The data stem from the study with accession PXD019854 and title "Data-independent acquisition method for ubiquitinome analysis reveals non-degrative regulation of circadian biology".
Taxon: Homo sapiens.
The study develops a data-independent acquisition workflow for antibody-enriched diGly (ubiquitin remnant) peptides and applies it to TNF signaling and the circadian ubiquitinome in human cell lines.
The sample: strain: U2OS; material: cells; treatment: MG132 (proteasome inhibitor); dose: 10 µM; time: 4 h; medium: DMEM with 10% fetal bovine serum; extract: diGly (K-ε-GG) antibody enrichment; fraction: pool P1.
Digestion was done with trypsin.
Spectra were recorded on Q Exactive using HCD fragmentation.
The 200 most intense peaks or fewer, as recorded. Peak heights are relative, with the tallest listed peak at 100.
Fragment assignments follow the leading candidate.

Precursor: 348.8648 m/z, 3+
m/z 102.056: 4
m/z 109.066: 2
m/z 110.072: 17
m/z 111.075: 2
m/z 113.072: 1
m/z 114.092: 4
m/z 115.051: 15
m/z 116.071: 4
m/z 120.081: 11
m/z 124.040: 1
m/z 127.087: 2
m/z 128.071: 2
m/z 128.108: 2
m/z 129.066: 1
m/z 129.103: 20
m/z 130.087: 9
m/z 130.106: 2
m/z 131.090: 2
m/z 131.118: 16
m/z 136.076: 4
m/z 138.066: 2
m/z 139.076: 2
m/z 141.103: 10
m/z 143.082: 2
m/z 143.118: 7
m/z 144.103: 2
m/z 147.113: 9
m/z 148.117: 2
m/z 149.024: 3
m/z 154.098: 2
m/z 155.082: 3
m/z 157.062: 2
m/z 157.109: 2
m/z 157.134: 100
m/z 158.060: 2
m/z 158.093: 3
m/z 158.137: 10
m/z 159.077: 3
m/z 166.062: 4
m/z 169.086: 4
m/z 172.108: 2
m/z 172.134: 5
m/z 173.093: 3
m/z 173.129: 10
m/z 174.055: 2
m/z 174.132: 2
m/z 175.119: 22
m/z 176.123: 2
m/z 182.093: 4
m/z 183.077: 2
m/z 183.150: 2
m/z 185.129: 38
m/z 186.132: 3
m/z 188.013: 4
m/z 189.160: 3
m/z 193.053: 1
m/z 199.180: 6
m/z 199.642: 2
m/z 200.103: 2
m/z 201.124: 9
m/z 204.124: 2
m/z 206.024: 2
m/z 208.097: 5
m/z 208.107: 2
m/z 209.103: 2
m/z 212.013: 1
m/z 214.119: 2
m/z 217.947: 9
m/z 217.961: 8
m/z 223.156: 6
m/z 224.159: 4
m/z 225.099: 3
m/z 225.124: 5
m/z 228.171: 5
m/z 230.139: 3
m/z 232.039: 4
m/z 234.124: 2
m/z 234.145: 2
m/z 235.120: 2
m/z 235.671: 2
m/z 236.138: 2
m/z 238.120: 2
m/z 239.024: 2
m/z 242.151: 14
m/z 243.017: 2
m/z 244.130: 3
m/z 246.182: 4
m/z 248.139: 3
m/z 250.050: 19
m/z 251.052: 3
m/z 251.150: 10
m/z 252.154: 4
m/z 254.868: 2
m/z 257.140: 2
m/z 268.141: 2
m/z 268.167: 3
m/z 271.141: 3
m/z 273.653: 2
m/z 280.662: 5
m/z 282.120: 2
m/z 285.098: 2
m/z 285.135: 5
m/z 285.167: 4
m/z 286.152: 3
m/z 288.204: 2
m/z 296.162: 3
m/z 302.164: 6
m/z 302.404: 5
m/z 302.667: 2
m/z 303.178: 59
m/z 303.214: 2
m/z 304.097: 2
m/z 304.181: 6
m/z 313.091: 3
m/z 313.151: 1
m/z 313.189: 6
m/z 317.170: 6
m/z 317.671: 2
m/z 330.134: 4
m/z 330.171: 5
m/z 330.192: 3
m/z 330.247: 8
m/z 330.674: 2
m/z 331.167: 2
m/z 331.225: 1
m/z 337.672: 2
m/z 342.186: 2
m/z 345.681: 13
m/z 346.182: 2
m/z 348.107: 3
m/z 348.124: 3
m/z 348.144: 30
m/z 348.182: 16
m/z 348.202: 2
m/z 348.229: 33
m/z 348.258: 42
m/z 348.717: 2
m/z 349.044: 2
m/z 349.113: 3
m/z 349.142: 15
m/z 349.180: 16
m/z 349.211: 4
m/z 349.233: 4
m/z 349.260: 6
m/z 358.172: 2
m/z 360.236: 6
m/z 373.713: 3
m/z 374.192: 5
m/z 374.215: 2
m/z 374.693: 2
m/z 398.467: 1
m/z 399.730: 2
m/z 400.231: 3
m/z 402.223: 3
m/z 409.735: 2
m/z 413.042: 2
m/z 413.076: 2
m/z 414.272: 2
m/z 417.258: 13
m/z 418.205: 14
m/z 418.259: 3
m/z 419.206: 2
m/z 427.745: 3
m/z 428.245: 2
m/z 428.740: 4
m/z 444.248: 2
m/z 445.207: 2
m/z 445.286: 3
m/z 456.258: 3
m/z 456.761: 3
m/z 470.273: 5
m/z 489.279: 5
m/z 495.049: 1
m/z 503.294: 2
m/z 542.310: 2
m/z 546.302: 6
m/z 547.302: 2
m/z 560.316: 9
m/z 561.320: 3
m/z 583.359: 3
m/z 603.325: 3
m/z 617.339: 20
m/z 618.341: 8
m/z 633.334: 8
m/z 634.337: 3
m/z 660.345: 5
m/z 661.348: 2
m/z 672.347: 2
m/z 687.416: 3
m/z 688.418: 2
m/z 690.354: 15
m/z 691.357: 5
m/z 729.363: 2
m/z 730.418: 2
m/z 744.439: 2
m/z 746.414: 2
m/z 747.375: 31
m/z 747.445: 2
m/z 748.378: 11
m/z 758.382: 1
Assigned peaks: y1 +R 175.12, y2 +Q 303.18, y3 +D 418.21, y4 +K(gg) 660.35, y5 +S 747.38, y5(2+) 374.19, b2 +LA 185.13, y1-18 157.11, y1-17 158.09, y2-18 285.17, y2-17 286.15, y5-18 729.36, a2 157.13, int. SK(gg)D 445.21, a2 iso1 158.14, y1 iso1 176.12, b2 iso1 186.13, y2 iso1 304.18, y5(2+) iso1 374.69, y3 iso1 419.21, y4 iso1 661.35, y5 iso1 748.38
First choice: LAISK(gg)DQR (prob. 99%)
Elemental formula: C43H77N15O15
Error: +0.2 ppm
Explained intensity: 28%
Bond coverage: 6 of 7
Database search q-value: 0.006
Source protein: Tripartite motif-containing protein 46 (TRIM46, Q7Z4K8)
Protein positions: 546-553
Organism: Homo sapiens
Residues whose order the peaks leave open: L1-A2